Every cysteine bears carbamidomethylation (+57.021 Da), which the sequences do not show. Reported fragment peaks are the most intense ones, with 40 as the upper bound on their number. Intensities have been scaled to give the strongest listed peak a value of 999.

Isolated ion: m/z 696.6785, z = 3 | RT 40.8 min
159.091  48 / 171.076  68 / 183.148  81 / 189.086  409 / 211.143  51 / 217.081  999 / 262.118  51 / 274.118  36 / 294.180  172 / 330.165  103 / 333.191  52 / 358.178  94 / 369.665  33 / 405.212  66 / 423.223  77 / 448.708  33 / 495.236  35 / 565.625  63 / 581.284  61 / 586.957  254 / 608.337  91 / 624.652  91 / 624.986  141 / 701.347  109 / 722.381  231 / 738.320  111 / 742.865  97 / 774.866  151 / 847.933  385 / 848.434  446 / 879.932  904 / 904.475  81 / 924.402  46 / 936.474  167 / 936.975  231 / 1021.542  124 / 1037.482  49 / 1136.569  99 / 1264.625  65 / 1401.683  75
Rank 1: SELPIM[Oxidation]HQDWLNGKEFK
Assignment confidence: almost certain
Modified residues: oxidation on M6; Formula: C94H142N24O28S; Calculated monoisotopic mass: 2087.0146 Da; Mass error: -0.5 ppm; Share of listed intensity explained: 92%; Backbone bonds with an ion: 11 of 16; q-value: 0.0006; Termini: one end was not made by the enzyme; Residues whose order the peaks leave open: S1-E2, P4-I5, W10-L11, G13-K14, F16-K17
Peak annotations: y2 = 294.180; y3 = 423.223; y5 = 608.337; y6 = 722.381; y8 = 1021.542; y9 = 1136.569; y10 = 1264.625; y11 = 1401.683; y11++ = 701.347; y12++ = 774.866; y14++ = 879.932; y14+++ = 586.957; y15++ = 936.474; y15+++ = 624.652; b2 = 217.081; b3 = 330.165; y3-H2O = 405.212; y12-CH4SO++ = 742.865; y14-CH4SO++ = 847.933; y15-CH4SO++ = 904.475; a2 = 189.086; internal LP-CO = 183.148; internal LP = 211.143; internal PIM[Oxidation] = 358.178; internal PIM[Oxidation]H = 495.236; internal PIM[Oxidation]HQD = 738.320; Imm-W = 159.091; y15+++ iso1 = 624.986; y14-CH4SO++ iso1 = 848.434; y15++ iso1 = 936.975

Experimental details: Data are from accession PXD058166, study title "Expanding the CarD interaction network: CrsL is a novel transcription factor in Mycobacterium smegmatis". In terms of species, the sample is from Mycolicibacterium smegmatis. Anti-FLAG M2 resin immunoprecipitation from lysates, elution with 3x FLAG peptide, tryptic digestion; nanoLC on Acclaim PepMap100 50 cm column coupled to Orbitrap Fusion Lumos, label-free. Recorded for this sample: material: cells; genotype: wild type (untagged); time: stationary phase (24 h); medium: Middlebrook 7H9 with 0.2% glycerol and 0.05% Tween 80; extract: anti-FLAG immunoprecipitation eluate. Enzyme used for proteolysis: trypsin. Peptides were fragmented with HCD and the spectra were recorded on Orbitrap Fusion Lumos.